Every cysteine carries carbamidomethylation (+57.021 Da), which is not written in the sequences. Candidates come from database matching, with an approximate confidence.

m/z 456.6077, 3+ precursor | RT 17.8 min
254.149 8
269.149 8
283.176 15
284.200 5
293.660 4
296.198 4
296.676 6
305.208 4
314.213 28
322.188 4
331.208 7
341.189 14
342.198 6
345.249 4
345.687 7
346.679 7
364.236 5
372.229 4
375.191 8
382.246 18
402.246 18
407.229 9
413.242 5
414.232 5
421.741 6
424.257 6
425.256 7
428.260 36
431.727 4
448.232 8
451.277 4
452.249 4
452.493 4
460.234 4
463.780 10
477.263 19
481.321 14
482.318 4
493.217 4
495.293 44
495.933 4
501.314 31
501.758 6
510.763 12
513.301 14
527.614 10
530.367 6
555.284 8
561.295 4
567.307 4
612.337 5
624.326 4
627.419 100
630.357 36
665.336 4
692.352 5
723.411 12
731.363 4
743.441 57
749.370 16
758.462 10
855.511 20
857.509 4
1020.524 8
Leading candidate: QLVTAPMPGKVVK
Confidence: 99%
Mods: none; Protein match: Acetyl-CoA carboxylase biotin carboxyl carrier protein subunit (BHS09_05700, A0AAE6FWP3); Precursor neutral mass: 1366.801 Da; Order not fixed by the main ion series: Q1-T4, G9-K10, V11-K13
Labelled peaks:
627.419 → y(6)
495.293 → b(5)-H2O
428.260 → y(8)++
314.213 → y(6)++
855.511 → y(8)
382.246 → int PGKV
283.176 → int PGK
513.301 → b(5)
463.780 → y(9)++
758.462 → y(7)
530.367 → y(5)
424.257 → b(4)-H2O
345.249 → y(3)
Probably mixed in: AVLEVAGVR/2 at m/z 457.28, with y(3) 331.208, y(4) 402.246, b(4) 413.242, y(5) 501.314, y(6) 630.357, y(7) 743.441

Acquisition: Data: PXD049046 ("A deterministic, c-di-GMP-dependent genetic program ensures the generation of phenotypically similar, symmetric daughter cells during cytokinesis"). This one is from Myxococcus xanthus. The sample: material: cells; treatment: biotin 100 µM and cephalexin 35 µg/ml; time: 4 h; medium: 1% CTT liquid medium; extract: streptavidin enrichment of biotinylated proteins, on-bead tryptic digest. The protein sample was treated with trypsin for digestion. Spectra were recorded on Orbitrap Exploris 480 using HCD fragmentation.